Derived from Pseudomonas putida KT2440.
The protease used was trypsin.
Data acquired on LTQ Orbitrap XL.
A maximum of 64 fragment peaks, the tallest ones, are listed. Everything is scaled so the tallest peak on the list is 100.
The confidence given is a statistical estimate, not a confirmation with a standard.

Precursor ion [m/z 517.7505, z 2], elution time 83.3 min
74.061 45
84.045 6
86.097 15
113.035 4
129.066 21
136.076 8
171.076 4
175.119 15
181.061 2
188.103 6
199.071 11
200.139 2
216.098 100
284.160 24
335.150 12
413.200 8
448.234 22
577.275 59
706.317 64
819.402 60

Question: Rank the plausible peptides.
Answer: TNLEELC[Carbamidomethyl]R (99%)

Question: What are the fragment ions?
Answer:
175.119 y1
335.150 y2
448.234 y3
577.275 y4
706.317 y5
819.402 y6
216.098 b2
199.071 b2-NH3
74.061 a1
188.103 a2
84.045 E-H2O immonium
86.097 L/I immonium

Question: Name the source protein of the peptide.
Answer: GDP-mannose 4,6-dehydratase (gmd, Q88LX8), residues 332 to 339.